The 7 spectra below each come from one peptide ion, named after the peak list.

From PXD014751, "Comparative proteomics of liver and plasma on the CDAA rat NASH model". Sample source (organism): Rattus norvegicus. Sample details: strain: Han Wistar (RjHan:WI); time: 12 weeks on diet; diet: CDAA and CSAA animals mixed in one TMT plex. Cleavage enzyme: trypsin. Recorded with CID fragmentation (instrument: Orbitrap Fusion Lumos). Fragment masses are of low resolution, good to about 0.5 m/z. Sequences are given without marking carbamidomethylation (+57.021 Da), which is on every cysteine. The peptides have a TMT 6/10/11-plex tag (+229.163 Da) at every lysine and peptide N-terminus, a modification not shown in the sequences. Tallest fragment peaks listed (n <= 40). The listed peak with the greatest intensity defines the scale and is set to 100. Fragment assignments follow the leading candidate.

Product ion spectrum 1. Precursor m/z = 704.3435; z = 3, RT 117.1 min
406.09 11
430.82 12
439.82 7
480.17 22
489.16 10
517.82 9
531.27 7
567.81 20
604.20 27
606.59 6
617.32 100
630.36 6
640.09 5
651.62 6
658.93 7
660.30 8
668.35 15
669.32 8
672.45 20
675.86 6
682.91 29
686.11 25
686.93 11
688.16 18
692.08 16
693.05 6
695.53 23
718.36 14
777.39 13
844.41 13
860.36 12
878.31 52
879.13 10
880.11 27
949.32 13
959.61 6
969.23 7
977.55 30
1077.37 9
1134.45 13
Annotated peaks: 617.32 = y11²⁺ or b10²⁺, 878.31 = y7, 977.55 = b7, 880.11 = b15-H2O²⁺, 604.20 = y5, 567.81 = y10²⁺, 718.36 = y6, 844.41 = b14-H2O²⁺, 949.32 = y8, 1134.45 = y10, 777.39 = b5, 860.36 = b6-H2O or y7-H2O, 406.09 = y3, 489.16 = y4-H2O, 879.13 = y7 13C, 1077.37 = y9, 517.82 = b8²⁺, 660.30 = b4-H2O, 658.93 = y12-H2O²⁺
Proposed sequence: SPYTVTVGQACNPTACR
P(correct): 99%
Matched intensity: 60% | Cleavages seen: 8 of 16 | Organism: Rattus norvegicus

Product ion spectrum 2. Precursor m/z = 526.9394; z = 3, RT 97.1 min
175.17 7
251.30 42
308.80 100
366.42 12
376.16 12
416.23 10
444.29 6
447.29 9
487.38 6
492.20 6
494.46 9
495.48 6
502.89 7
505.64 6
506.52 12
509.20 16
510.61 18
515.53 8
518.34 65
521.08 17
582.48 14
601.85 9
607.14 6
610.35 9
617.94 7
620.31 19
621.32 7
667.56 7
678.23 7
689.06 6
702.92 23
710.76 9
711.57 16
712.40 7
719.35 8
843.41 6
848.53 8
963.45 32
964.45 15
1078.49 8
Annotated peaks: 308.80 = y5²⁺, 251.30 = y4²⁺, 963.45 = b7, 702.92 = b11²⁺, 620.31 = b4, 521.08 = p-H2O³⁺, 509.20 = y9²⁺, 964.45 = b7 13C, 582.48 = y10²⁺, 366.42 = y6²⁺, 416.23 = b2, 719.35 = b5, 1078.49 = b8, 848.53 = b6, 621.32 = b4 13C, 667.56 = b10²⁺, 175.17 = y1, 617.94 = b9²⁺, 843.41 = y7-NH3
Proposed sequence: GEFGVEDDRVAR
P(correct): 99%
Matched intensity: 60% | Cleavages seen: 10 of 11 | Organism: Rattus norvegicus

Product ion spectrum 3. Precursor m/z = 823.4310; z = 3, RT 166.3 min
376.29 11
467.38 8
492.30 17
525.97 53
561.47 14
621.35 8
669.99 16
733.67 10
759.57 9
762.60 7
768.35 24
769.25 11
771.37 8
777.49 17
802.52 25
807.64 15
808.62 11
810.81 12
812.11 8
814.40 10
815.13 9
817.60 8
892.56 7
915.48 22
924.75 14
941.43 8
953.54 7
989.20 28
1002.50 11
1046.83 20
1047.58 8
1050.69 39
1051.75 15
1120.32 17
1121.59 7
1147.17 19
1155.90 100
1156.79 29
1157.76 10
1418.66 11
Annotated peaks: 525.97 = y5²⁺, 1050.69 = y5, 989.20 = y13²⁺, 768.35 = b4, 915.48 = b5, 1046.83 = y14²⁺ or b14²⁺, 492.30 = b2, 777.49 = y10²⁺, 669.99 = y8²⁺, 1051.75 = y5 13C, 924.75 = y12²⁺, 561.47 = y6²⁺, 376.29 = y1, 1002.50 = b6, 769.25 = b4 13C, 1418.66 = b10, 733.67 = y2, 621.35 = b3, 817.60 = p-H2O³⁺, 1121.59 = y6, 953.54 = y4
Proposed sequence: FDEFFSQGCAPGYKK
P(correct): 99%
Matched intensity: 53% | Cleavages seen: 11 of 14

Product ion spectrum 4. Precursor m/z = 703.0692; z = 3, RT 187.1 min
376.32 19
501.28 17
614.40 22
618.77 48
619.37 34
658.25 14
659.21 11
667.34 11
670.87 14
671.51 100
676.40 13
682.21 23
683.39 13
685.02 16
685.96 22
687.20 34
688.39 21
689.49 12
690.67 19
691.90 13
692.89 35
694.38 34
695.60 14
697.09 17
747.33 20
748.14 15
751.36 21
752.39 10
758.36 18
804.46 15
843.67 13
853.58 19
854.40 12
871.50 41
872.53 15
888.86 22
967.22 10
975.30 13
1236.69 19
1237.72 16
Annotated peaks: 671.51 = b4, 618.77 = y10²⁺, 871.50 = b6, 614.40 = y5, 751.36 = y6, 747.33 = b11²⁺, 1236.69 = y10, 376.32 = y6²⁺, 853.58 = b13²⁺ or b6-H2O, 758.36 = b5, 501.28 = y4, 697.09 = p-H2O³⁺, 1237.72 = y10 13C, 872.53 = b6 13C, 752.39 = y6 13C, 967.22 = b15²⁺
Proposed sequence: LLQSSLPCDIHLVNLR
P(correct): 99%
Matched intensity: 48% | Cleavages seen: 7 of 15 | Organism: Rattus norvegicus

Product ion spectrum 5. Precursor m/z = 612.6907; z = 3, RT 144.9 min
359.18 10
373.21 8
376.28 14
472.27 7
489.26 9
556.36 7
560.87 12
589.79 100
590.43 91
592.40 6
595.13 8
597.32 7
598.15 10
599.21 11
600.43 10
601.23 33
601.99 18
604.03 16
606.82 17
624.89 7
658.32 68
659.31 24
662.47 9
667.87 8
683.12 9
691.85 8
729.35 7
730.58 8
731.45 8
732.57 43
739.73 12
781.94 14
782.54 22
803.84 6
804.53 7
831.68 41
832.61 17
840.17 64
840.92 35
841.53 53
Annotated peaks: 589.79 = y8²⁺, 658.32 = b4, 732.57 = b9²⁺, 831.68 = b11²⁺, 659.31 = b4 13C, 606.82 = p-H2O³⁺, 781.94 = b10²⁺, 739.73 = y11²⁺, 359.18 = b1, 489.26 = b7²⁺, 683.12 = y10²⁺, 373.21 = y3, 730.58 = y11-H2O²⁺, 667.87 = b8²⁺, 472.27 = b2, 729.35 = b5
Proposed sequence: EIADAFTKEVVR
P(correct): 99%
Matched intensity: 44% | Cleavages seen: 9 of 11 | Organism: Rattus norvegicus

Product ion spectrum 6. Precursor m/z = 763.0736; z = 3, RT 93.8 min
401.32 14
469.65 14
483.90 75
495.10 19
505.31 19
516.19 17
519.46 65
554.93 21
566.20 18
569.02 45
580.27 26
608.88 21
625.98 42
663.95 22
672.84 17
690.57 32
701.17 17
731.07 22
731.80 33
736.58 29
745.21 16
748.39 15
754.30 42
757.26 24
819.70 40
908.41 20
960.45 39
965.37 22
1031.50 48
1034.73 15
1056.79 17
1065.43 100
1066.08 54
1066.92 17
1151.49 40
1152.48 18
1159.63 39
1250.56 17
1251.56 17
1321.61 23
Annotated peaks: 483.90 = b4²⁺, 519.46 = y8²⁺ or b5²⁺, 569.02 = b6²⁺, 625.98 = y10²⁺ or b7²⁺, 1151.49 = y9, 819.70 = b10²⁺, 690.57 = b8²⁺, 757.26 = p-H2O³⁺, 1321.61 = y11, 965.37 = y14²⁺, 908.41 = y7, 1152.48 = y9 13C, 1250.56 = y10
Proposed sequence: EKLHAVNEEECTTLR
P(correct): 99%
Matched intensity: 39% | Cleavages seen: 6 of 14

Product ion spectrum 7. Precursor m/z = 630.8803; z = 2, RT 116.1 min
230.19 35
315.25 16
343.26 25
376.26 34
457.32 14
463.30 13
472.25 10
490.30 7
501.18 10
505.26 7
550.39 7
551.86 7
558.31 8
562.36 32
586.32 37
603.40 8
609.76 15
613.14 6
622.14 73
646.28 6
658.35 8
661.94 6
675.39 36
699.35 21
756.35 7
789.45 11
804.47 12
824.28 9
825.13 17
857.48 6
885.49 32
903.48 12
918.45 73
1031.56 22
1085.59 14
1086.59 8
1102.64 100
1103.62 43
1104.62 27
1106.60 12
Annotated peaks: 622.14 = p-H2O²⁺, 918.45 = y6, 586.32 = y3-NH3, 376.26 = y1, 885.49 = b6, 343.26 = b1, 315.25 = a1, 789.45 = y5, 472.25 = b2, 501.18 = a3, 603.40 = y3, 658.35 = b4, 490.30 = y2, 857.48 = a6
Proposed sequence: LEGELNK
P(correct): 95%
Matched intensity: 41% | Cleavages seen: 5 of 6